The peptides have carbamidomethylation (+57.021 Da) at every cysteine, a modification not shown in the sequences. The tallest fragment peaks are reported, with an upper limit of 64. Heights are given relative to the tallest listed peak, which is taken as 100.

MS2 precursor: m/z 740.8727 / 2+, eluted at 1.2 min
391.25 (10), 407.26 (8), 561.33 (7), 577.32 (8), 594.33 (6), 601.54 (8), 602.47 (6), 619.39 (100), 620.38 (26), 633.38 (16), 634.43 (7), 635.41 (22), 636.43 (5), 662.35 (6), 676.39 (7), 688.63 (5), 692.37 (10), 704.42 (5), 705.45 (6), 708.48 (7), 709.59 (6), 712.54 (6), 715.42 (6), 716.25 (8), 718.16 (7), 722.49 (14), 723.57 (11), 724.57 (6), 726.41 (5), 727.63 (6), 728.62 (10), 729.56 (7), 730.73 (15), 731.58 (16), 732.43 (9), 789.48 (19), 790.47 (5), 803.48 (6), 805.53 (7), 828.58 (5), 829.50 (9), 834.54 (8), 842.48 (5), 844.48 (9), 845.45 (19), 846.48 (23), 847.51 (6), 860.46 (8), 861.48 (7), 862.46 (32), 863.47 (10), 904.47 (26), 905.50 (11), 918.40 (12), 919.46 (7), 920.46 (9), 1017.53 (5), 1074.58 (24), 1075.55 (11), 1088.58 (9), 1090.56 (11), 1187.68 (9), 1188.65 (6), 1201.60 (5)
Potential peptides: unknown
Observed mass: 1479.731 Da

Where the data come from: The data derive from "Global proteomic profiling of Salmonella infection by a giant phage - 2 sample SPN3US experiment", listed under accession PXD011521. Digest: trypsin. Run on LTQ Orbitrap Velos. Fragments were measured at unit resolution, so match them within 0.5 m/z.